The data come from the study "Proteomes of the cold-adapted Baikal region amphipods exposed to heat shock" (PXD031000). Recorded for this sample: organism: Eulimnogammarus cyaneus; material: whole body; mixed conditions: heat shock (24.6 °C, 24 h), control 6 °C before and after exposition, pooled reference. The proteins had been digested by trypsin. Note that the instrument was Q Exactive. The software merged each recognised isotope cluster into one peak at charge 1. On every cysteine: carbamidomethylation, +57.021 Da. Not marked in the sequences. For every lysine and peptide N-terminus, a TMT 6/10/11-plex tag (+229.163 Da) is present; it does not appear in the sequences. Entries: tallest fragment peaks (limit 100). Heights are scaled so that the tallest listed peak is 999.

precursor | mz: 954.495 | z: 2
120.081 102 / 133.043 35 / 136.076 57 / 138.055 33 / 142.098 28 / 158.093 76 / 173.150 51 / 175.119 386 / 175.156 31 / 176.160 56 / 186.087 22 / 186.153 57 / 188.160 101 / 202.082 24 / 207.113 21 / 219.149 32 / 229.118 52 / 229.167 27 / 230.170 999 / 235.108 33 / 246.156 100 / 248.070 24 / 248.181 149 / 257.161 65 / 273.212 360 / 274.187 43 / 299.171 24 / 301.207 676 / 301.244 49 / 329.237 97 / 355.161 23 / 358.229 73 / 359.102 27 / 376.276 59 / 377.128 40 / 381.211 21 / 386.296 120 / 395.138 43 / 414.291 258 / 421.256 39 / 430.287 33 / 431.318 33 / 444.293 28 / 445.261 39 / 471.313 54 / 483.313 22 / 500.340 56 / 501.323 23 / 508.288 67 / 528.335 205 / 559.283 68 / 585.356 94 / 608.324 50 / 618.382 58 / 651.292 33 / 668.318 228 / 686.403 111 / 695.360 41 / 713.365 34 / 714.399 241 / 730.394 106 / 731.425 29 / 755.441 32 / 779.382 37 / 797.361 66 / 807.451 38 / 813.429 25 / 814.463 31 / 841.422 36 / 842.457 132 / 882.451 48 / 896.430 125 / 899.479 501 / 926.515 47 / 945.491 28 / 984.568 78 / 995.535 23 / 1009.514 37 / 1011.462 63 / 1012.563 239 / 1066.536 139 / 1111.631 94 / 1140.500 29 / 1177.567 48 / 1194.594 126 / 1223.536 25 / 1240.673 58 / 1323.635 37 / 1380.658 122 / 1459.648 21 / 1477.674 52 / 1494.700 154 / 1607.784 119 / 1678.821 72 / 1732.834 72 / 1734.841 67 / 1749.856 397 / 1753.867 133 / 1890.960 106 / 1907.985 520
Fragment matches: {"175.119": "y1 +R", "274.187": "y2 +V", "421.256": "y3 +F", "508.288": "y4 +S", "668.318": "y5 +C", "797.361": "y6 +E", "896.430": "y7 +V", "1009.514": "y8 +I", "1066.536": "y9 +G", "1194.594": "y10 +Q", "1323.635": "y11 +E", "1380.658": "y12 +G", "1494.700": "y13 +N", "1607.784": "y14 +L", "301.207": "b1 +A", "414.291": "b2 +L", "528.335": "b3 +N", "585.356": "b4 +G", "714.399": "b5 +E", "842.457": "b6 +Q", "899.479": "b7 +G", "1012.563": "b8 +I", "1111.631": "b9 +V", "1240.673": "b10 +E", "158.093": "y1-NH3", "257.161": "y2-NH3", "651.292": "y5-NH3", "1177.567": "y10-NH3", "1477.674": "y13-NH3", "882.451": "b7-NH3", "995.535": "b8-NH3", "273.212": "a1", "386.296": "a2", "500.340": "a3", "686.403": "a5", "814.463": "a6", "984.568": "a8", "945.491": "p-H2O^2+", "1907.985": "p", "186.087": "int QG", "207.113": "int SF-CO", "229.118": "int VE", "235.108": "int SF", "248.070": "int CS", "299.171": "int QGI", "377.128": "int CSF-H2O", "395.138": "int CSF", "120.081": "immonium F", "133.043": "immonium C(cam)", "230.170": "whole tag"}
Ranked matches:
1) ALNGEQGIVECSFVR: 99%
Modified residues: only the fixed ones
Elemental formula: C79[13C]4H135N22[15N]O26S
Explained intensity: 71%
Backbone bonds with an ion: 14 of 14
Precursor neutral mass: 1906.975 Da
Order taken from the database: none